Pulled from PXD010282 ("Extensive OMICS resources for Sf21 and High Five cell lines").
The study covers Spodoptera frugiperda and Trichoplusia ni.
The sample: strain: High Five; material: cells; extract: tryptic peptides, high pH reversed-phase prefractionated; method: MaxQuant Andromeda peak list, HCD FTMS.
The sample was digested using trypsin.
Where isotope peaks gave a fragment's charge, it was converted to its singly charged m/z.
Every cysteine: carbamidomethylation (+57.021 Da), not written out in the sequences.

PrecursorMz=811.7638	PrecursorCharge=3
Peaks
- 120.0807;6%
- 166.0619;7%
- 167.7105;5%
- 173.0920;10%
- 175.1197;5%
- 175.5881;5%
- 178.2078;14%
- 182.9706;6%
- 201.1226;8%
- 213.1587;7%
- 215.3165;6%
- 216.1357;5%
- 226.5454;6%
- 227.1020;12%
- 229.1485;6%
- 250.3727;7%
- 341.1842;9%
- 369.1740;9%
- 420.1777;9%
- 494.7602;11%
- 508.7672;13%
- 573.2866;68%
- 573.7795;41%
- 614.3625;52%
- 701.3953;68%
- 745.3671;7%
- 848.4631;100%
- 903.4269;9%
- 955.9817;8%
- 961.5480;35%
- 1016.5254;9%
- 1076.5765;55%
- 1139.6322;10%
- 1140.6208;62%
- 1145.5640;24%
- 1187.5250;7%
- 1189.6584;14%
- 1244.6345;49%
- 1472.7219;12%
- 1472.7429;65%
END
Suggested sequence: DLIHEHTGLEVLDLFSPAVTAR
Confidence: 99%
Modifications: none
Molecular formula: C109H173N29O34
Theoretical neutral mass: 2432.2700 Da
Mass error: -0.2 ppm
Explained intensity: 70%
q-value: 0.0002
From protein: Uncharacterized protein LOC113497382 (LOC113497382, A0A7E5VWK0)
Location: 343-364
Taxon: Trichoplusia ni
Order not shown by the fragments: D1-H6, T7-G8, P17-A21
Fragment assignments:
- 175.1197: y1
- 614.3625: y6
- 701.3953: y7
- 848.4631: y8
- 961.5480: y9
- 1076.5765: y10
- 1189.6584: y11
- 745.3671: b6
- 903.4269: b8
- 1016.5254: b9
- 508.7672: b9 2+
- 1145.5640: b10
- 573.2866: b10 2+
- 1244.6345: b11
- 1472.7429: b13
- 201.1226: a2
- 173.0920: int(TA)
- 213.1587: int(VL)
- 120.0807: immonium F